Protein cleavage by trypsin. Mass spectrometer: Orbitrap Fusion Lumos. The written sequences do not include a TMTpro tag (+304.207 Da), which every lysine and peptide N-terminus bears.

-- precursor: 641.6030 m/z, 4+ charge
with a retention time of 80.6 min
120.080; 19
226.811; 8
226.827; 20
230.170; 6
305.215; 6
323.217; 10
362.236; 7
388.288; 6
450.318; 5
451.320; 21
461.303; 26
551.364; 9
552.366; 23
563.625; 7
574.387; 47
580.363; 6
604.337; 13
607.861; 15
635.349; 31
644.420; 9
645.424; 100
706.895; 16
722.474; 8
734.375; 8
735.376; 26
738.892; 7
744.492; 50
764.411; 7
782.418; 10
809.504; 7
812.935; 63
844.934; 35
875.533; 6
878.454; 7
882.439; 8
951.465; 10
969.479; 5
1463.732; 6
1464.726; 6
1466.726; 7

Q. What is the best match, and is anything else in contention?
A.
* GVLAVMPDM[Oxidation]DKFPYTVR (very high, 99%)

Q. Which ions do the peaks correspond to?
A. 635.35: y5; 782.42: y6; 607.86: y7^2; 738.89: y9^2; 844.93: y11^2; 563.63: y11^3; 362.24: b1; 461.30: b2; 574.39: b3; 645.42: b4; 744.49: b5; 875.53: b6; 764.41: y6-H2O; 706.90: y9-CH4SO^2; 812.94: y11-CH4SO^2; 120.08: imm(F); 305.22: tag ion
Apparently also in the isolation window: QNGMFSFSGLTK/3 at m/z 642.35, with 451.32: y1; 552.37: y2; 604.34: b3; 722.47: y4; 735.38: b4; 809.50: y5; 882.44: b5; 969.48: b6